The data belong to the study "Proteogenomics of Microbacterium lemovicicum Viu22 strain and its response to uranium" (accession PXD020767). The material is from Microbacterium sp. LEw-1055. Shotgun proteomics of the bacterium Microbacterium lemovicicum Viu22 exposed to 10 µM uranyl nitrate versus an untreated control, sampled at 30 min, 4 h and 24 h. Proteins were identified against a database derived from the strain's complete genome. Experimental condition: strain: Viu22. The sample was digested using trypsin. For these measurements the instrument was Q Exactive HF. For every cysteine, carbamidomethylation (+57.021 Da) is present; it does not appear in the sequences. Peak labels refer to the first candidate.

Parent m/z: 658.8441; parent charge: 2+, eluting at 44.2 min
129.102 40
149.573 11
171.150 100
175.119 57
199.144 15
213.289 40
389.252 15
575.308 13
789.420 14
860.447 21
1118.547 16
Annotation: 171.150: a2, 175.119: y1, 199.144: b2, 389.252: y3, 575.308: y5, 789.420: y7, 860.447: y8, 1118.547: y11
Best candidate: VVGNSAVDADLTR (0.99)
PTMs: none
Formula: C54H93N17O21
Theoretical neutral mass: 1315.6732 Da
Intensity explained: 73%
Residues whose order the peaks leave open: G3-S5, V7-D8, A9-D10, L11-T12